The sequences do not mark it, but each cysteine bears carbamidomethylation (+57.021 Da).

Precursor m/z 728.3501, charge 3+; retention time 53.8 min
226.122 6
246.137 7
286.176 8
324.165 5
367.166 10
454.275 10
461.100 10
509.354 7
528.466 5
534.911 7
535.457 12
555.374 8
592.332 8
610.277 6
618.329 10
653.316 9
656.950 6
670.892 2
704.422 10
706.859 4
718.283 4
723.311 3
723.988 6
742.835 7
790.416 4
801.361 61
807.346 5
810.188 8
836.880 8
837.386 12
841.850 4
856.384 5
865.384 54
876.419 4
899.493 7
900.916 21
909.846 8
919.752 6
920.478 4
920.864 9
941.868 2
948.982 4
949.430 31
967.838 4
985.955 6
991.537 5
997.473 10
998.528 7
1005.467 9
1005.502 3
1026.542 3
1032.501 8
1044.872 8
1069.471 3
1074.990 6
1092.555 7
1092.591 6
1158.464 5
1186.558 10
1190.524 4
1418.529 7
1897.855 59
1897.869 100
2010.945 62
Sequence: TALPAGAPESVHWCDFPATR (confidence 0.90)
Calculated mass: 2182.0266 Da | Backbone bonds with an ion: 6 of 19
What each peak is: 286.176 b_3+ | 324.165 internal SVH | 790.416 b_9-H2O+ | 801.361 y_13++ | 836.880 y_14++ | 837.386 y_14++ iso1 | 856.384 y_15-H2O++ | 865.384 y_15++ | 900.916 y_16++ | 949.430 y_17++ | 997.473 y_18-NH3++ | 1032.501 y_19-H2O++ | 1897.869 y_17+ | 2010.945 y_18+

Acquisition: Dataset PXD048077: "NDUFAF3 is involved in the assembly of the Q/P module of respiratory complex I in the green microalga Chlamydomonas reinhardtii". Biological source: Chlamydomonas reinhardtii. The study asks how mitochondrial complex I, including the ferredoxin bridge and carbonic anhydrase domain, is assembled in Chlamydomonas reinhardtii, focusing on the assembly factor NDUFAF3. Mitochondria from a strain with C-terminally 3xFLAG-tagged NDUFAF3 were used for anti-FLAG immunoprecipitations, compared with wild-type mitochondria. Protein G immunoprecipitations with or without TYKY antibodies were also run, and interacting proteins were identified by mass spectrometry. Sample conditions: material: purified mitochondria; extract: immunoprecipitation eluate. The enzyme used for digestion was trypsin. Acquisition was done on Q Exactive.